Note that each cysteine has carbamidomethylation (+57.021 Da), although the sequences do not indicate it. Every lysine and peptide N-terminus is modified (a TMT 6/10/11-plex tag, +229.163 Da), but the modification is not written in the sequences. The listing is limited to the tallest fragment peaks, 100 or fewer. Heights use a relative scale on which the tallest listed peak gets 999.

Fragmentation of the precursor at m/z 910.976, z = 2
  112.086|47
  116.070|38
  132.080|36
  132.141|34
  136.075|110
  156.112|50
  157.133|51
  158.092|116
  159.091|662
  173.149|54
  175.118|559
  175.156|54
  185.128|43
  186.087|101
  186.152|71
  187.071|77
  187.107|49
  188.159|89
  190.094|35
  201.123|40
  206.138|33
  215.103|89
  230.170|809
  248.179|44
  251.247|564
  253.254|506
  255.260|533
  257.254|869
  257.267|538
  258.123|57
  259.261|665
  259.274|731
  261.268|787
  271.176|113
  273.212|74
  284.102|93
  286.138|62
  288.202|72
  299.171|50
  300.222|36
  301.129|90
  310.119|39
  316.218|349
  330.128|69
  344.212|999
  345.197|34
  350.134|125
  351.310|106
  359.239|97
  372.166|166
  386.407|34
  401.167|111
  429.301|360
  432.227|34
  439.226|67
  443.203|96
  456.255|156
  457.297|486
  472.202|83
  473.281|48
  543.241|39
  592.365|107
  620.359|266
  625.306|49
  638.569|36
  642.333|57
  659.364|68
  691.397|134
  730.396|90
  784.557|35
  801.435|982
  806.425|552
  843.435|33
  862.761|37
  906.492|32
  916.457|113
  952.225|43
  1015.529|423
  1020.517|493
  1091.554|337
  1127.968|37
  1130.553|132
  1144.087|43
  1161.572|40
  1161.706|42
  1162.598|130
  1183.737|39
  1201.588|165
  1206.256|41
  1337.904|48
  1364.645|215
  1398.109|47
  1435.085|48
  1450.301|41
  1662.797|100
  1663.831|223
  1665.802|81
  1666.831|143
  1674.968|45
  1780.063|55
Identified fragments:
344.212 b1
801.435 y7
230.170 tag ion
159.091 immonium W
175.118 y1
806.425 b5
1020.517 b7
457.297 b2
1015.529 y9
429.301 a2
316.218 a1
1091.554 b8
620.359 b3
1364.645 y12
372.166 int. AWN
1201.588 y11
456.255 y4-NH3
691.397 b4
1130.553 y10
1162.598 b9
350.134 int. YAD
158.092 y1-NH3
916.457 y8
271.176 y2-NH3
401.167 int. ADVD
136.075 immonium Y
592.365 a3
186.087 int. NA
359.239 y3
443.203 int. AAWN
301.129 int. WN
730.396 y6
215.103 int. DV
187.071 int. AD
288.202 y2
330.128 int. DVD
659.364 y5
286.138 int. ADV
642.333 y5-NH3
258.123 int. AW
157.133 int. AL-CO
299.171 int. NAL
187.107 int. DV-CO
473.281 y4
112.086 immonium R-NH3
185.128 int. AL
Best candidate: NLYADVDAAWNALR
Match probability: 99%
Modified residues: only the fixed ones; Elemental formula: C79[13C]4H126N21[15N]O24; Theoretical neutral mass: 1819.9420 Da; Intensity explained: 57%; Bond coverage: 13 of 13; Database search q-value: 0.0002; Organism: Mytilus galloprovincialis; Residues whose order the peaks leave open: none

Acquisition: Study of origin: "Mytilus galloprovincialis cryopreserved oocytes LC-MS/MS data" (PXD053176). Sample organism: Mytilus galloprovincialis. Conditions of this sample: material: oocytes; multiplexed conditions: seawater control, DMSO 1.5 M, ethylene glycol 1.5 M, each cryoprotectant with flash freezing or monitored slow freezing; fraction: 5. Protein digestion was performed with trypsin. Acquisition was done on LTQ Orbitrap Elite.